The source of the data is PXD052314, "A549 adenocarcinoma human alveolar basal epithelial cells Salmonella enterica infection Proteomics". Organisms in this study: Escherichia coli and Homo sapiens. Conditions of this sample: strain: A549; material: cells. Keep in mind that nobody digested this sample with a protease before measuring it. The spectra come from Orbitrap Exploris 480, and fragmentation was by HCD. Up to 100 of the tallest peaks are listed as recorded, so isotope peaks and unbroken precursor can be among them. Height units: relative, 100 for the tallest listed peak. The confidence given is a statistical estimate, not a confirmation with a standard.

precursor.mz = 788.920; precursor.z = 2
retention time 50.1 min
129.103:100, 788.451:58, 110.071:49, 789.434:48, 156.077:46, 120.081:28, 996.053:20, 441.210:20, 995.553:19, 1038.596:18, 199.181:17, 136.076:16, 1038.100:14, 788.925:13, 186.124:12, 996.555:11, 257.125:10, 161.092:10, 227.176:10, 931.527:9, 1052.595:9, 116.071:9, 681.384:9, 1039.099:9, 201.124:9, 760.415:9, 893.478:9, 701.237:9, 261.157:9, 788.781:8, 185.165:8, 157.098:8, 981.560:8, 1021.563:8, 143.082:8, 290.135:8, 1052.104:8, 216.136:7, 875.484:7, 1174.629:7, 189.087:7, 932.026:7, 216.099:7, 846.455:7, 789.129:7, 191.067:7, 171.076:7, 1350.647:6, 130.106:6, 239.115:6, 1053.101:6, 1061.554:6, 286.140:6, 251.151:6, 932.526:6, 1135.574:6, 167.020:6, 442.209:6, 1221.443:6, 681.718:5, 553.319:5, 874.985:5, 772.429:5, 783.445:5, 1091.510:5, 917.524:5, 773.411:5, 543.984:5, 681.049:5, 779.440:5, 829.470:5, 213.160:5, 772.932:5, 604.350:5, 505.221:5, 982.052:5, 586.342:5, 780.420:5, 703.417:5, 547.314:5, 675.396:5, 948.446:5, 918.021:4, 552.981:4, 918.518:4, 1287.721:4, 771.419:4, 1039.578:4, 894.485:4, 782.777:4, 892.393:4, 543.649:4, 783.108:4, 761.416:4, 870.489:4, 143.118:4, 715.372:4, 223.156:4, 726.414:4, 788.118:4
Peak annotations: 191.067 [y2 +GD], 290.135 [y3 +V], 779.440 [y7], 893.478 [y9 +GG], 1135.574 [y11 +NQ], 1350.647 [y13 +SQ], 227.176 [b2 +LL], 1174.629 [b11], 1287.721 [b12 +I], 199.181 [a2], 780.420 [p-NH3 2+], 788.925 [p 2+], 120.081 [F immonium], 894.485 [y9 isotope]
Matches: {"LLSQNQGGKTFIVGD": "90%"}
PTMs: none
Molecular formula: C69H113N19O23
Bond coverage: 7 of 14
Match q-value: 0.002
Protein: Glutathione S-transferase P (GSTP1, P09211)
Residues: 133-147
Taxon: Homo sapiens
Order not fixed by the main ion series: S3-Q4, N5-Q6, K9-F11, G14-D15